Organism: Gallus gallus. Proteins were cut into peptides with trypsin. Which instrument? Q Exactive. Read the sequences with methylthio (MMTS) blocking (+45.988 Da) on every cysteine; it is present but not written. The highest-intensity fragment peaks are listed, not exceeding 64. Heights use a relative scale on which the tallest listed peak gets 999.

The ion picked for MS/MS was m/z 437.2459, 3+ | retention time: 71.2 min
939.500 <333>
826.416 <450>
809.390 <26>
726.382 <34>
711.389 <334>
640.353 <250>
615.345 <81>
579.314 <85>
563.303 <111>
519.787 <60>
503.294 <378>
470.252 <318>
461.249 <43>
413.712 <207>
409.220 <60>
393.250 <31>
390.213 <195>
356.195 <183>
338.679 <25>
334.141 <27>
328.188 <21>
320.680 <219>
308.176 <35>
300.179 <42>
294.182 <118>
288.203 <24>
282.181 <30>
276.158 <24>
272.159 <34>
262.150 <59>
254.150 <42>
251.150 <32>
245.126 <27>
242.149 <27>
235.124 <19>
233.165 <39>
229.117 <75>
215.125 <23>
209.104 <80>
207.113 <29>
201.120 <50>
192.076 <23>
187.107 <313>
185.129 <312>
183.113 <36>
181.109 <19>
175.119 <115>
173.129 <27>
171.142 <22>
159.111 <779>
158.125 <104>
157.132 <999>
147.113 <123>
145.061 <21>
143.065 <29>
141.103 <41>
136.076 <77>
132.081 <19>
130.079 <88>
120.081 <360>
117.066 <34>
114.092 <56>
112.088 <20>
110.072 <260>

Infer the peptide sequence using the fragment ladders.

For the precursor at m/z 437.2459 in charge state 3+, the neutral mass is 1308.716 Da.

Reading the y ions from the C-terminus, with water plus a proton (19.018) as the start:
y1 175.119: +156.101 = R
y2 262.150: +87.031 = S
y3 390.213: +128.063 = Q
y4 503.294: +113.081 = L/I
y5 640.353: +137.059 = H
y6 711.389: +71.036 = A
y7 826.416: +115.027 = D
y8 939.500: +113.084 = L/I
MH+ exceeds the last y ion by 370.22, corresponding to a gap that this step does not resolve

Stepping through the b ions from the N-terminus, beginning from a proton (1.007):
b2 185.129: +184.122 = maybe A + L/I; order not shown
b3 272.159: +87.030 = S

Across the two ladders, b 272.159 to the complement of y 939.500: 99.07 = V

That gives [184.122]SVLDAHLQSR; these steps do not settle the rest. Read L as L or I.

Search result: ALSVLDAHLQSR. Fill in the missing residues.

- AL: calculated 184.121, observed 184.122
The whole peptide comes to 1308.715 Da, against 1308.716 measured.

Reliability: 0.99
Annotated peaks: y1 at 175.119; y2 at 262.150; y3 at 390.213; y4 at 503.294; y5 at 640.353; y5^2+ at 320.680; y6 at 711.389; y6^2+ at 356.195; y7 at 826.416; y7^2+ at 413.712; y8 at 939.500; y8^2+ at 470.252; y9^2+ at 519.787; y10^2+ at 563.303; b2 at 185.129; b3 at 272.159; y2-17 at 245.126; y7-17 at 809.390; y8-18^2+ at 461.249; b3-18 at 254.150; a2 at 157.132; int SV-28 at 159.111; int AH-28 at 181.109; int SV at 187.107; int AH at 209.104; int LD at 229.117; int LQ at 242.149; int HL at 251.150; int VLD at 328.188; imm(H) at 110.072; imm(R-17) at 112.088